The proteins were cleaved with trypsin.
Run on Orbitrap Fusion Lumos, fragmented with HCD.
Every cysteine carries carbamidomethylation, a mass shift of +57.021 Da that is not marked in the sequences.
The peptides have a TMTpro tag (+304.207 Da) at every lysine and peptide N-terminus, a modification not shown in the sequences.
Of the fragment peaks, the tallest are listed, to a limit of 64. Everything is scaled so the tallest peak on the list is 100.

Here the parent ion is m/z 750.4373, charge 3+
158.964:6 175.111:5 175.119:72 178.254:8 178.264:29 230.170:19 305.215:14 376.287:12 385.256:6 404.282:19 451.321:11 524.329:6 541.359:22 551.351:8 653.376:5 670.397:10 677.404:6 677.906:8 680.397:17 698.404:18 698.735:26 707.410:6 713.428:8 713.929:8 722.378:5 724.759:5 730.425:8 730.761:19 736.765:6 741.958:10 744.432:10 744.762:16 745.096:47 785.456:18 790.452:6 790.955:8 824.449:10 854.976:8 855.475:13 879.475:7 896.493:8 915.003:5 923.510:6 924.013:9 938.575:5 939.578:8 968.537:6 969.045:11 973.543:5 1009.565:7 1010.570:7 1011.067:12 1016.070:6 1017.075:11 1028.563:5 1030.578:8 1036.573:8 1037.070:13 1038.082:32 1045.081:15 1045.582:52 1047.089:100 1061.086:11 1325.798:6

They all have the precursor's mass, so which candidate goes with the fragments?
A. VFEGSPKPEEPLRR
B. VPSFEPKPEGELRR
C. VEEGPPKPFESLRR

Which one? A, VFEGSPKPEEPLRR. Matches (b and y ions) = 14 for A, 4 for B and 4 for C.

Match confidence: 0.99
Peak annotations: 175.12 y(1) | 305.22 whole tag | 376.29 a(1) | 404.28 b(1) | 524.33 y(4)-NH3 | 541.36 y(4) | 551.35 b(2) | 653.38 y(5)-NH3 | 670.40 y(5) | 677.40 b(7)++ | 677.91 b(7)++ M+1 | 680.40 b(3) | 713.43 y(9)++ | 713.93 y(9)++ M+1 | 722.38 int. PEEPLR | 744.43 parent-H2O+++ | 744.76 parent-NH3+++ | 785.46 y(11)++ | 790.45 b(9)++ | 790.96 b(9)++ M+1 | 824.45 b(5) | 854.98 b(10)++ | 855.48 b(10)++ M+1 | 879.48 y(7)-NH3 | 896.49 y(7) | 915.00 y(13)-NH3++ | 923.51 y(13)++ | 924.01 y(13)++ M+1